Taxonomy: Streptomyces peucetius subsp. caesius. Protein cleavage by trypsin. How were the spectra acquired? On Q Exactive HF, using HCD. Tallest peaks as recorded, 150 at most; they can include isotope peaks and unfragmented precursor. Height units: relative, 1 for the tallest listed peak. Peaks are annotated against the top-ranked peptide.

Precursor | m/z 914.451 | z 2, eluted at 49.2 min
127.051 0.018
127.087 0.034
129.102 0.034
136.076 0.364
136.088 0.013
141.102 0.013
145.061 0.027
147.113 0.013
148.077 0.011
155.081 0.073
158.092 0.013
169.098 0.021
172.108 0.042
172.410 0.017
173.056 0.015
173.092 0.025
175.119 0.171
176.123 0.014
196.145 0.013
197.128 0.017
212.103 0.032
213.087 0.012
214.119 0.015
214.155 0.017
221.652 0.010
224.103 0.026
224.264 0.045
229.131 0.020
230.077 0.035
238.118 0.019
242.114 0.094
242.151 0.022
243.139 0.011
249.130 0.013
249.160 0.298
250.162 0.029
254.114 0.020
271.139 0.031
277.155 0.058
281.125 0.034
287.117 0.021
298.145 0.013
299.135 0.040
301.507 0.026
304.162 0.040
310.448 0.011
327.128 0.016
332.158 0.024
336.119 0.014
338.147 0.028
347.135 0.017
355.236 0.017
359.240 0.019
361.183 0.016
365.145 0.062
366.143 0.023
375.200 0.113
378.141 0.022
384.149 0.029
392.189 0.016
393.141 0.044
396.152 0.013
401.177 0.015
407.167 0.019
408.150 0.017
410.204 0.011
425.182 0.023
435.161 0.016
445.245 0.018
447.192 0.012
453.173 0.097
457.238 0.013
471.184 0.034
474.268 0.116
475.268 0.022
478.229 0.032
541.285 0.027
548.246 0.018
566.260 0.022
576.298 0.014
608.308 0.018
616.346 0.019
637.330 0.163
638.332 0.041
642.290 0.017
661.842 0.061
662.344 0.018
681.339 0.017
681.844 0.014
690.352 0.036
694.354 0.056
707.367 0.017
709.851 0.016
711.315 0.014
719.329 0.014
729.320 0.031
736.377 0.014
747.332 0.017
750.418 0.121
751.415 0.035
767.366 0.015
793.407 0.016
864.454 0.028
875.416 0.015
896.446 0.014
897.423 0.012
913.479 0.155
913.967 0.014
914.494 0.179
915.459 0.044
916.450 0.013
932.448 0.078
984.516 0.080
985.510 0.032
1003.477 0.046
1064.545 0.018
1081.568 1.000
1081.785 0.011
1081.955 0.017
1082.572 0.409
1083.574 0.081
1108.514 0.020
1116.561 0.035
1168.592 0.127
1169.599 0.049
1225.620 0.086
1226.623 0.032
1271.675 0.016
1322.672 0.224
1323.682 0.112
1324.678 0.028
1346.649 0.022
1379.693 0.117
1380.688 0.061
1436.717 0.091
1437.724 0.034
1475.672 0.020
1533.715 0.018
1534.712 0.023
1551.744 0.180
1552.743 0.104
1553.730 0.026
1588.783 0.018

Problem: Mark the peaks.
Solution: y1 +R (175.119), y2 +E (304.162), y3 +A (375.200), y4 +V (474.268), y5 +Y (637.330), y6 +L (750.418), y8 +AY (984.516), y9 +P (1081.568), y9^2 (541.285), y10 +S (1168.592), y11 +G (1225.620), y12 +P (1322.672), y12^2 (661.842), y13 +G (1379.693), y13^2 (690.352), y14 +G (1436.717), y15 +N(deam) (1551.744), b2 +YL (277.155), b8 (747.332), y1-NH3 (158.092), y4-NH3 (457.238), y7-NH3 (896.446), y9-NH3 (1064.545), y14-H2O^2 (709.851), y15-NH3 (1534.712), y15-H2O^2 (767.366), b7-H2O (642.290), b8-H2O (729.320), a2 (249.160), internal GS-H2O (127.051), internal GP-CO (127.087), internal PA-CO (141.102), internal GS (145.061), internal GP (155.081), internal PA (169.098), internal N(deam)G (173.056), internal GGP (212.103), internal PGS-H2O (224.103), internal N(deam)GG (230.077), internal PGS (242.114), internal GPGS (299.135), internal N(deam)GGP (327.128), internal PAY (332.158), internal PGSPA (410.204), internal PAYL (445.245), internal PAYLY (608.308), imm(Y) (136.076), y1 iso1 (176.123), a2 iso1 (250.162), y4 iso1 (475.268), y5 iso1 (638.332), y12^2 iso1 (662.344), y6 iso1 (751.415), y9 iso1 (1082.572), y9 iso2 (1083.574), y10 iso1 (1169.599), y11 iso1 (1226.623), y12 iso1 (1323.682), y12 iso2 (1324.678), y13 iso1 (1380.688), y14 iso1 (1437.724), y15 iso1 (1552.743)

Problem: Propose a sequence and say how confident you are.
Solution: YLN(deam)GGPGSPAYLYVAER (confidence 99%)

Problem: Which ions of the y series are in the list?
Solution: y1, y2, y3, y4, y5, y6, y8, y9, y10, y11, y12, y13, y14 and y15.